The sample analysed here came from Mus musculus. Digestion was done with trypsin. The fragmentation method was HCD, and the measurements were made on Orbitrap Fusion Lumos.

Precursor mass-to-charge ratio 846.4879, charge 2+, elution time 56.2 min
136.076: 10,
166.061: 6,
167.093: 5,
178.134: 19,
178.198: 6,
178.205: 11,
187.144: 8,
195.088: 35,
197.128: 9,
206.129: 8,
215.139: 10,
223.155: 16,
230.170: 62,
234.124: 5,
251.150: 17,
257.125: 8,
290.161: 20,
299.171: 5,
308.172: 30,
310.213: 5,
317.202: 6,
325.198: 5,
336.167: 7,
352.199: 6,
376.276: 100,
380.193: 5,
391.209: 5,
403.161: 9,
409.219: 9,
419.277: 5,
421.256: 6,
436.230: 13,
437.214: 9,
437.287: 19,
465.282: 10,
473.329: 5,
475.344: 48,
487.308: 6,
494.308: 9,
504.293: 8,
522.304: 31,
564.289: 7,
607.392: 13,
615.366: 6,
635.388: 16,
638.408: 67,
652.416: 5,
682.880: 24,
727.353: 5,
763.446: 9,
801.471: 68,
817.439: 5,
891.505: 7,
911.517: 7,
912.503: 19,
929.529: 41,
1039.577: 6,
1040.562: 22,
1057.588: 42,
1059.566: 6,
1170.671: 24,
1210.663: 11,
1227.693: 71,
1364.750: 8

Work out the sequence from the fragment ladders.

The precursor at m/z 846.4879 with charge 2+ has a neutral mass of 1690.961 Da.

Reading the y ions from the C-terminus, with water plus a proton (19.018) as the start:
y1 376.276: +357.258 = K(+229.16)
y2 475.344: +99.068 = V
y3 638.408: +163.064 = Y
y4 801.471: +163.063 = Y
y5 929.529: +128.058 = Q
y6 1057.588: +128.059 = Q
y7 1170.671: +113.083 = L/I
y8 1227.693: +57.022 = G
y9 1364.750: +137.057 = H
The whole peptide (MH+) lies 327.22 above the last y ion, matching an open gap

b ladder, read from the N-terminal end, beginning with a proton (1.007):
b2 215.139: +214.132 = a gap that could be L/I + T
b4 465.282: +250.143 = a gap that could be H + L/I
b5 522.304: +57.022 = G
b6 635.388: +113.084 = L/I
b7 763.446: +128.058 = Q
b8 891.505: +128.059 = Q

Given the precursor mass, the b ion at 215.139 and the y ion at 1364.750 break bonds that are 113.09 apart: L/I

These singly charged ions give only part of the sequence: <gap 214.132>LHGLQQYYVK[TMT6plex]. Each L may be isoleucine.

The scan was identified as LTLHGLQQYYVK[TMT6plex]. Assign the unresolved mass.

The gap of 214.132 is LT, calculated 214.132.
The peptide's calculated mass is 1690.961 Da.

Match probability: 0.99
Annotated peaks:
136.076 imm. Y
167.093 int HG-CO
187.144 a2
195.088 int HG
197.128 b2-H2O
215.139 b2
223.155 int LH-CO
230.170 cleaved tag
251.150 int LH
257.125 int QQ
299.171 int GLQ
308.172 int LHG
310.213 b3-H2O
352.199 int TLH
376.276 y1
409.219 int TLHG
421.256 int LHGL
436.230 int HGLQ
437.287 a4
465.282 b4
475.344 y2
494.308 a5
504.293 b5-H2O
522.304 b5
607.392 a6
635.388 b6
638.408 y3
682.880 y9^2+
763.446 b7
801.471 y4
891.505 b8
912.503 y5-NH3
929.529 y5
1040.562 y6-NH3
1057.588 y6
1170.671 y7
1210.663 y8-NH3
1227.693 y8
1364.750 y9